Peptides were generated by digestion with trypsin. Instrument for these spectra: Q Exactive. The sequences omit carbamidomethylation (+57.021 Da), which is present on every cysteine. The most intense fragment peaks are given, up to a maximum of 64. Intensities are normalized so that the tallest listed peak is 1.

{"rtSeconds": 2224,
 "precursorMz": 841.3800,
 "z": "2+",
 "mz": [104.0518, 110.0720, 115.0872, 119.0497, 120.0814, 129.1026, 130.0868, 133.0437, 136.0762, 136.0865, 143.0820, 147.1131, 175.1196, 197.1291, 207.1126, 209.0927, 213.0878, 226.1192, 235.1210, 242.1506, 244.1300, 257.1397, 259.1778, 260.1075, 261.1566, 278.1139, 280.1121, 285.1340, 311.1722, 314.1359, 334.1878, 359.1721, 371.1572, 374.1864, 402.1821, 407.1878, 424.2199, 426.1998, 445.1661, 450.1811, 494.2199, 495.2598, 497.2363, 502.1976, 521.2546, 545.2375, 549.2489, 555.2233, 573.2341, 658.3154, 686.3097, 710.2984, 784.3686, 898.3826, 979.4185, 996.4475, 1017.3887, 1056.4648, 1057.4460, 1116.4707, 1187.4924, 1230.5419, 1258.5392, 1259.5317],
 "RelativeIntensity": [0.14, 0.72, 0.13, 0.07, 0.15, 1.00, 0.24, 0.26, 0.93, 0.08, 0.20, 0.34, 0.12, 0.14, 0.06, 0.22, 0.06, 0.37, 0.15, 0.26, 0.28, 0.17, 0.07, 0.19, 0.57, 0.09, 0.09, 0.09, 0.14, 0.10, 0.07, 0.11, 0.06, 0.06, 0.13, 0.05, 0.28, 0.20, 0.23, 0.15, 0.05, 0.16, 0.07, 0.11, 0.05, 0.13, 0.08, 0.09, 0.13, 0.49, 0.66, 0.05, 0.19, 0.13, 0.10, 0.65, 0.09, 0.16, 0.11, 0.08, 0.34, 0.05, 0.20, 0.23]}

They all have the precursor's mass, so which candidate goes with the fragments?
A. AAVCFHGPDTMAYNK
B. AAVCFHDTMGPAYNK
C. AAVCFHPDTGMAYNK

Select C (AAVCFHPDTGMAYNK).

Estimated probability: 0.99
Fragment annotation: 129.1026 y1-H2O | 136.0762 imm Y | 110.0720 imm H | 686.3097 b6 | 996.4475 y9 | 261.1566 y2 | 658.3154 a6 | 147.1131 y1 | 1187.4924 b11 | 424.2199 y3 | 244.1300 y2-NH3 | 242.1506 b3 | 133.0437 imm C(cam) | 130.0868 y1-NH3 | 1259.5317 b12 iso1 | 445.1661 int. CFH | 1258.5392 b12 | 143.0820 b2 | 260.1075 int. VC | 784.3686 y7 | 257.1397 int. FH-CO | 1056.4648 b10 | 495.2598 y4 | 235.1210 int. HP | 120.0814 imm F | 104.0518 imm M | 573.2341 int. PDTGMA | 898.3826 b8 | 402.1821 b4 | 115.0872 a2 | 502.1976 int. PDTGM | 314.1359 int. PDT | 979.4185 y9-NH3 | 285.1340 int. FH | 278.1139 int. YN | 1116.4707 y10-NH3 | 549.2489 b5 | 374.1864 a4 | 213.0878 int. PD | 371.1572 int. PDTG | 1230.5419 a12 | 521.2546 a5